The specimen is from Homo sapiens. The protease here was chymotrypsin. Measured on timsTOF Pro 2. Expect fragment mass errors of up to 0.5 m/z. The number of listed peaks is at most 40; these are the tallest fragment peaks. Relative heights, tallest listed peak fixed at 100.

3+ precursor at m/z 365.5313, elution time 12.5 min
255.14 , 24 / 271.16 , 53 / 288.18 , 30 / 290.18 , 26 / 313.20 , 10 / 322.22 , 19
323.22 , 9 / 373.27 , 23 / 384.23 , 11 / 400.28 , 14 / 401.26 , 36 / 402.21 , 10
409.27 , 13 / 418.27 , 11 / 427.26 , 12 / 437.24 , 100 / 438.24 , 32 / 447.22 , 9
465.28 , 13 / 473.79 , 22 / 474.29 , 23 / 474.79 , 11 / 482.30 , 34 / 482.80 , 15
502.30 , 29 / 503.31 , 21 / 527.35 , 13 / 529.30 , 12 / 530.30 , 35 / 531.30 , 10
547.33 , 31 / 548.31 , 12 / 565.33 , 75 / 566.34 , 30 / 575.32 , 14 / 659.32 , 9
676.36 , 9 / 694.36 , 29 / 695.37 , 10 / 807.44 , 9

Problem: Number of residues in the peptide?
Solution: 8 amino acid residues.

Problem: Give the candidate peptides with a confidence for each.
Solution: MRLEKDRF
Confidence: almost certain

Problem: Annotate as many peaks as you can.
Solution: 271.16: b2-NH3, 288.18: b2, 322.22: y2, 373.27: a3, 384.23: b3-NH3, 401.26: b3, 402.21: b3 isotope, 437.24: y3, 438.24: y3 isotope, 465.28: b7^2, 482.30: y7^2, 530.30: b4, 531.30: b4 isotope, 565.33: y4, 566.34: y4 isotope, 694.36: y5, 695.37: y5 isotope, 807.44: y6

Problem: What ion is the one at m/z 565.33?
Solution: m/z 565.33 = y4; the last 4 residues (KDRF), charge 1+.

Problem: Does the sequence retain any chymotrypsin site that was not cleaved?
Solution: Missed cleavage count: 1; located after L3.